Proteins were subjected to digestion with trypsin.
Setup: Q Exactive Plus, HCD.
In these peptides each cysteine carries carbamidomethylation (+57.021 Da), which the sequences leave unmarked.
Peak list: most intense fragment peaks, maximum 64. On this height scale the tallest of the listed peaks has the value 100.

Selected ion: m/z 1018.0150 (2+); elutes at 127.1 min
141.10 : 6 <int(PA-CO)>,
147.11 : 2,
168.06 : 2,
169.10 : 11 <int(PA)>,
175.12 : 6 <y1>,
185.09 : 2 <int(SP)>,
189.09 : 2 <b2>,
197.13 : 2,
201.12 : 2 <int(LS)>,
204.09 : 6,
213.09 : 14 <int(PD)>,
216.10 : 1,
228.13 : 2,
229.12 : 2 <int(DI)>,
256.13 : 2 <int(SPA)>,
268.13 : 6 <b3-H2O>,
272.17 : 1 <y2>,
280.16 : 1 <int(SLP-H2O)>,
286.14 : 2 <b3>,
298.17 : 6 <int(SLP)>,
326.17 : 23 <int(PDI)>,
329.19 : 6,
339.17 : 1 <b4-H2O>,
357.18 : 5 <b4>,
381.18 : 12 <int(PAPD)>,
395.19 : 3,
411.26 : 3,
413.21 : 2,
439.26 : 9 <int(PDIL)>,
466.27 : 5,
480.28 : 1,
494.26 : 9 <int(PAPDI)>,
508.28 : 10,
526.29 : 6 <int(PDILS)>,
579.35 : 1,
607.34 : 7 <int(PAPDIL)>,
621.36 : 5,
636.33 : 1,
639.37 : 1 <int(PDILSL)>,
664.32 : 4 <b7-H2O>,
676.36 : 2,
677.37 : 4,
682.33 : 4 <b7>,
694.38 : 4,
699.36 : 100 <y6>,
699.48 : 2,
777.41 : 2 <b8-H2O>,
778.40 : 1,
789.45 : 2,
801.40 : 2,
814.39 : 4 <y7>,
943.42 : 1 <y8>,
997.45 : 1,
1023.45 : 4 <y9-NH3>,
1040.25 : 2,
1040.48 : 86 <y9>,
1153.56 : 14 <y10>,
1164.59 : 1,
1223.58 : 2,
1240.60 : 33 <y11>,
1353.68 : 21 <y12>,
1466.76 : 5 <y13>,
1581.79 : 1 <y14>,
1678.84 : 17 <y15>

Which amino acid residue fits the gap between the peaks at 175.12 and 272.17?
Observed 97.05, residue mass 97.05, matched to proline (P).

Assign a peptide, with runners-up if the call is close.
TSPAPDILSLPEDPCLGPR [secure]

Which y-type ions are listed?
y1, y2, y6, y7, y8, y9, y10, y11, y12, y13, y14 and y15.

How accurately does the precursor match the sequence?
The mass error is +3.1 ppm, as the calculated m/z is 1018.0119.

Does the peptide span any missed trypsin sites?
No.